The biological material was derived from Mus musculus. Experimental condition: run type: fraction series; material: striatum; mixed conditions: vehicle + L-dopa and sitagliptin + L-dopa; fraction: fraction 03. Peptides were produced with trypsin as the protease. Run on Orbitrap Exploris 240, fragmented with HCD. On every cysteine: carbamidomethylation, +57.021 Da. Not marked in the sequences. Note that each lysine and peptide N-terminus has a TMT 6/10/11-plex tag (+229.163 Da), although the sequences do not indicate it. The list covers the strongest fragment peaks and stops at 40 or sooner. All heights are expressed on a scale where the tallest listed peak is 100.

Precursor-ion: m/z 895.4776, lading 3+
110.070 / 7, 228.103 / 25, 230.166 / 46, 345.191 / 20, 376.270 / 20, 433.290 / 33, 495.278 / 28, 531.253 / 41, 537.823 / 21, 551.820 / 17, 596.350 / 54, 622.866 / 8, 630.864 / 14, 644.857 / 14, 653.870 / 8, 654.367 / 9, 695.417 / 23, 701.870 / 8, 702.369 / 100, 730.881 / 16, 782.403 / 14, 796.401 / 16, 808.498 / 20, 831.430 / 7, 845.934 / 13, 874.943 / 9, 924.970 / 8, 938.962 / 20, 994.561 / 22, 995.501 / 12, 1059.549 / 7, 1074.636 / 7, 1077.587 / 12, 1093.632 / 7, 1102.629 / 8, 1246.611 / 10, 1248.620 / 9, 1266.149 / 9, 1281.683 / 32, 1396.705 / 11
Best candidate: DADTKIWN[Deamidated]GMVGELVYGK (very strong)
Error: -14.5 ppm; Matched intensity: 77%; Bonds covered: 14 of 17; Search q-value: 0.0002; Measured neutral mass: 2683.411 Da
Annotation: whole tag = 230.166; b1 = 345.191; y1 = 376.270; y2 = 433.290; b5++ = 495.278; b3 = 531.253; b6++ = 551.820; y3 = 596.350; b7++ = 644.857; y4 = 695.417; b8++ = 702.369; b9++ = 730.881; b10++ = 796.401; y5 = 808.498; b11++ = 845.934; b13++ = 938.962; y7 = 994.561; b14++ = 995.501; a6 = 1074.636; y15++ = 1077.587; y8 = 1093.632; b6 = 1102.629; y10 = 1281.683; y11 = 1396.705